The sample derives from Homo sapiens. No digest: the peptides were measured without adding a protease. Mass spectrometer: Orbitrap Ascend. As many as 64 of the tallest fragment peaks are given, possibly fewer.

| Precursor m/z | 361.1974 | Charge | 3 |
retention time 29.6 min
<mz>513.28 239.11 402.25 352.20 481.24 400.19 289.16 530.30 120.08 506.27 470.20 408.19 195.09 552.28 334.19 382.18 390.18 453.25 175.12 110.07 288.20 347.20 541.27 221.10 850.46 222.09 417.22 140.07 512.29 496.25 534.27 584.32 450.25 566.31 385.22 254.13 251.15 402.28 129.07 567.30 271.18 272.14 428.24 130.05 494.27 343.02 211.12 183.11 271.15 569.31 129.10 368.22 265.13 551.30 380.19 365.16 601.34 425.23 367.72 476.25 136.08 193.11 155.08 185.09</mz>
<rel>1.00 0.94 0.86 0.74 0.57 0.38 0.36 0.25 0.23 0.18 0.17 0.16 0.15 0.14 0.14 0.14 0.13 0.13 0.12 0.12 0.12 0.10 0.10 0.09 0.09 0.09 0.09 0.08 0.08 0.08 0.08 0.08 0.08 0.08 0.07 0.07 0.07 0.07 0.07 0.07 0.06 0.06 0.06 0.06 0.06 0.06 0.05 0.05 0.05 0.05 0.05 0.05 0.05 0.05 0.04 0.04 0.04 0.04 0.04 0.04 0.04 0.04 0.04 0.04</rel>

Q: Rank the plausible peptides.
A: THLEAQNRI
Estimated confidence: confident
Other contenders: n/a

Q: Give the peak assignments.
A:
513.28  y4-17
239.11  b2
402.25  y3
352.20  b3
481.24  b4
530.30  y4
552.28  b5
334.19  b3-18
110.07  immonium H
288.20  y2
221.10  b2-18
512.29  y4-18
534.27  b5-18
584.32  y5-17
385.22  y3-17
251.15  internal HL
271.18  y2-17
211.12  a2
271.15  internal NR
380.19  internal HLE
601.34  y5

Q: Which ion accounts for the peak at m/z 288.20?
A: The ion y2 accounts for m/z 288.20: the last 2 residues (RI), charge 1+.

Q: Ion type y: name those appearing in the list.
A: y2, y3, y4 and y5.

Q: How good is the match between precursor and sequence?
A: The m/z should be 361.1965 in theory, so the error is +2.6 ppm.

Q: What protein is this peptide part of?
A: PDZ and LIM domain protein 1 (PDLIM1, O00151), residues 62 to 70; it is shared, with other genes numbering 1.